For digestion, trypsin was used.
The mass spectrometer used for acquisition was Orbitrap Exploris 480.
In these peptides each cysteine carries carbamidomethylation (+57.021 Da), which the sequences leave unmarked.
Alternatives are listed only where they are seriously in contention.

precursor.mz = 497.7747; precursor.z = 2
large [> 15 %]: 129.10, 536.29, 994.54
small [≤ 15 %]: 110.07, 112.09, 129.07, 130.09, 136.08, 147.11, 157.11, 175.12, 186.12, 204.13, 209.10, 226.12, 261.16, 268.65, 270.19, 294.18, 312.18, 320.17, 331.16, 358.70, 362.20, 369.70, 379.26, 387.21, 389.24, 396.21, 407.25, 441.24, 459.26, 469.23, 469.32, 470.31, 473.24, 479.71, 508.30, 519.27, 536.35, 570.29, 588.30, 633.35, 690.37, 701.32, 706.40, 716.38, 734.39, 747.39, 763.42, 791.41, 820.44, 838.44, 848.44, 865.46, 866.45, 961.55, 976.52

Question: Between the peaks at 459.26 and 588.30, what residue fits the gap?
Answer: The match is glutamate (E): gap 129.04, residue mass 129.04.

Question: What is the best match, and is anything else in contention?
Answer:
- RLHEPTGGK: confident

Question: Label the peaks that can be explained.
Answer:
m/z 994.54: p
m/z 536.29: b4
m/z 129.10: y1-H2O
m/z 459.26: y5
m/z 848.44: b8
m/z 261.16: y3
m/z 147.11: y1
m/z 407.25: b3
m/z 508.30: a4
m/z 734.39: b6
m/z 791.41: b7
m/z 633.35: b5
m/z 130.09: y1-NH3
m/z 706.40: a6
m/z 110.07: immonium H
m/z 204.13: y2
m/z 820.44: a8
m/z 362.20: y4
m/z 519.27: b4-NH3
m/z 716.38: b6-H2O
m/z 763.42: a7
m/z 441.24: y5-H2O
m/z 570.29: y6-H2O
m/z 186.12: y2-H2O
m/z 268.65: b4(2+)
m/z 358.70: b6-H2O(2+)
m/z 588.30: y6
m/z 112.09: immonium R-NH3
m/z 270.19: b2
m/z 838.44: y8
m/z 396.21: b7(2+)
m/z 379.26: a3
m/z 387.21: b7-H2O(2+)
m/z 389.24: b3-H2O